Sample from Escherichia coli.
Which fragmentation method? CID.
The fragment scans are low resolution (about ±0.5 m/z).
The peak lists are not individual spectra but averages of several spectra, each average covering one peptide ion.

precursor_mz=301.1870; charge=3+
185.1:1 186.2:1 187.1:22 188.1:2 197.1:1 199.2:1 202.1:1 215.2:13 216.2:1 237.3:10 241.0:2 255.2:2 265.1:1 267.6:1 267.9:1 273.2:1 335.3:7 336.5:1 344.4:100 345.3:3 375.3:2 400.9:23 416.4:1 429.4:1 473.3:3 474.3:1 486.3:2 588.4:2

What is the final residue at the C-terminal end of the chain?
Lysine, symbol K.

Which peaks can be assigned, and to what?
473.3 = y4; 237.3 = y4^2; 588.4 = y5 +D; 344.4 = y6^2 +V; 400.9 = y7^2 +L; 215.2 = b2 +TL; 486.3 = b5 +VDG; 335.3 = y6-H2O^2; 187.1 = a2; 474.3 = y4 iso1

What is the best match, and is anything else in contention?
TLVDGIRK, 0.99